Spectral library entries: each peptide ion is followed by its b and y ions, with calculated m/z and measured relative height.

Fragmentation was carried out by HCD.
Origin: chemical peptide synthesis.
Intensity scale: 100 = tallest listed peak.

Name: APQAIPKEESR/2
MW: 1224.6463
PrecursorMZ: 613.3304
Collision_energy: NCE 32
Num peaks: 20
169.10 5 b2+
175.12 4 y1+
262.15 11 y2+
297.16 16 b3+
368.19 35 b4+
373.20 4 y6++
391.19 2 y3+
429.74 1 y7++
465.26 1 y8++
481.28 16 b5+
520.24 1 y4+
529.29 5 y9++
577.81 34 y10++
648.33 2 y5+
745.38 100 y6+
858.47 14 y7+
929.51 19 y8+
964.51 2 b9+
1057.56 11 y9+
1154.62 1 y10+

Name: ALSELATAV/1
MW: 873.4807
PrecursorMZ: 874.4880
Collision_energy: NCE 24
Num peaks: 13
185.13 2 b2+
189.12 1 y2+
272.16 2 b3+
290.17 3 y3+
361.21 5 y4+
401.20 35 b4+
474.29 13 y5+
514.29 51 b5+
585.32 100 b6+
603.33 5 y6+
686.37 87 b7+
690.37 6 y7+
757.41 100 b8+

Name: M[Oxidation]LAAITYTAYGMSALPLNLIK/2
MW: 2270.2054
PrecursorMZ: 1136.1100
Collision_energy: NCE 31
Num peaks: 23
147.11 4 y1+
260.20 3 y2+
261.13 38 b2+
332.16 49 b3+
373.28 4 y3+
403.20 49 b4+
487.32 9 y4+
516.29 9 b5+
617.33 4 b6+
697.46 100 y6+
780.40 2 b7+
810.54 16 y7+
881.58 7 y8+
968.61 18 y9+
1099.65 7 y10+
1156.68 31 y11+
1319.74 25 y12+
1390.78 17 y13+
1491.82 20 y14+
1654.89 14 y15+
1755.93 23 y16+
1869.02 4 y17+
1940.06 4 y18+

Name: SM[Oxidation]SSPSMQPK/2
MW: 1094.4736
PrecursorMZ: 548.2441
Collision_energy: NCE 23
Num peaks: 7
235.07 45 b2+
244.17 21 y2+
322.11 10 b3+
409.14 14 b4+
687.35 72 y6+
774.38 23 y7+
861.41 100 y8+

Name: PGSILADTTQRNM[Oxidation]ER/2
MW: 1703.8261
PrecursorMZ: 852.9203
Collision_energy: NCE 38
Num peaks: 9
155.08 30 b2+
175.12 64 y1+
242.11 100 b3+
304.16 10 y2+
355.20 54 b4+
468.28 13 b5+
526.25 28 y8++
654.35 26 b7+
984.50 7 b10+

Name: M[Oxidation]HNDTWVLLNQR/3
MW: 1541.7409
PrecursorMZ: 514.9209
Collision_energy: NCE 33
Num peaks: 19
175.12 15 y1+
265.66 1 y4++
285.10 10 b2+
303.18 7 y2+
308.11 1 b5++
322.20 3 y5++
399.14 5 b3+
401.15 4 b6++
417.22 51 y3+
450.69 1 b7++
514.17 7 b4+
530.30 85 y4+
615.22 19 b5+
643.39 100 y5+
742.46 25 y6+
801.30 22 b6+
900.37 13 b7+
928.54 1 y7+
1013.45 2 b8+

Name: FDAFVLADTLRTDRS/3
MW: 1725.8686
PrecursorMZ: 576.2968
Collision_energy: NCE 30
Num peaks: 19
106.05 2 y1+
262.15 11 y2+
263.10 66 b2+
334.14 39 b3+
374.21 1 y6++
424.73 23 y7++
478.23 2 y4+
481.21 5 b4+
482.25 5 y8++
517.76 26 y9++
574.31 90 y10++
623.84 100 y11++
675.86 1 b12++
697.38 67 y12++
732.89 94 y13++
790.41 44 y14++
848.46 1 y7+
963.49 1 y8+
1034.52 1 y9+

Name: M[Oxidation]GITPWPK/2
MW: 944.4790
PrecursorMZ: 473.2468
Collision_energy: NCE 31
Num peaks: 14
147.11 17 y1+
205.06 24 b2+
244.17 100 y2+
264.15 1 y4++
314.68 5 y5++
318.15 32 b3+
419.20 9 b4+
430.24 19 y3+
516.25 1 b5+
527.30 50 y4+
628.35 75 y5+
702.33 4 b6+
741.43 10 y6+
798.45 32 y7+

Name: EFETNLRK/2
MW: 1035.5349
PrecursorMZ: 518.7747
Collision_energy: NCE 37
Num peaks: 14
147.11 9 y1+
265.67 3 y4++
277.12 23 b2+
303.21 18 y2+
316.20 15 y5++
380.72 8 y6++
406.16 2 b3+
416.30 24 y3+
454.25 14 y7++
530.34 48 y4+
631.39 100 y5+
760.43 86 y6+
890.44 5 b7+
907.50 7 y7+

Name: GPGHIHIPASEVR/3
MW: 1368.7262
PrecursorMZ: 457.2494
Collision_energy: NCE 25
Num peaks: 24
155.08 2 b2+
175.12 2 y1+
212.10 1 b3+
274.19 7 y2+
300.16 15 b6++
329.68 100 y6++
349.16 1 b4+
356.70 43 b7++
386.22 4 y7++
405.22 3 b8++
440.74 3 b9++
454.75 1 y8++
462.25 2 b5+
484.26 1 b10++
490.26 11 y4+
511.29 2 y9++
548.78 2 b11++
561.30 12 y5+
579.82 1 y10++
599.30 32 b6+
608.33 7 y11++
658.35 67 y6+
712.39 30 b7+
771.44 1 y7+